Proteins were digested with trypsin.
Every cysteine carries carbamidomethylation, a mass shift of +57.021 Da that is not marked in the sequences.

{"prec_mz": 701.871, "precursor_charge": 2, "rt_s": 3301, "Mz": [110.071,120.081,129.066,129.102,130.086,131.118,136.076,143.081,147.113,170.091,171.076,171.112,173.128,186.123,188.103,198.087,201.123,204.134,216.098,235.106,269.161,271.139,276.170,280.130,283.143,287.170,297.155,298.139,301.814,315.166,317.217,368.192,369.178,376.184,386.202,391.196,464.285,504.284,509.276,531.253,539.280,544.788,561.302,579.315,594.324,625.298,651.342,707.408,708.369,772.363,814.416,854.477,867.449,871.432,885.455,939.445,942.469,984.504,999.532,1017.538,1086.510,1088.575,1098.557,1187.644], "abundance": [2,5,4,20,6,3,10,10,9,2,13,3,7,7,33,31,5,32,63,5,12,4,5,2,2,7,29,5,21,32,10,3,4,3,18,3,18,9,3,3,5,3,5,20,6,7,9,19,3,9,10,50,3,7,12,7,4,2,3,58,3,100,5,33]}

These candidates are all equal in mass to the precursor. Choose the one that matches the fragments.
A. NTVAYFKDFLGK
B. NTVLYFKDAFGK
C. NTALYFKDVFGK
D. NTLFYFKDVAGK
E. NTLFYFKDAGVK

A (NTVAYFKDFLGK). Matched b and y ions stand at 16 for A, 8 for B, 5 for C, 5 for D and 4 for E.

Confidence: 99%
Fragment ions:
imm(F) 120.081
y1-H2O 129.102
y1-NH3 130.086
imm(Y) 136.076
y1 147.113
internal-VA 171.112
internal-TV-CO 173.128
y2-H2O 186.123
a2 188.103
b2-H2O 198.087
internal-TV 201.123
y2 204.134
b2 216.098
internal-AY 235.106
internal-FK 276.170
a3 287.170
b3-H2O 297.155
b3-NH3 298.139
b3 315.166
y3 317.217
b4-H2O 368.192
b4-NH3 369.178
internal-DFL 376.184
b4 386.202
internal-FKD 391.196
y4 464.285
internal-KDFL 504.284
y8++ 509.276
b5-H2O 531.253
y9++ 544.788
y5-H2O 561.302
y5 579.315
y10++ 594.324
y6 707.408
y7 854.477
y8-H2O 999.532
y8 1017.538
y9 1088.575
y10 1187.644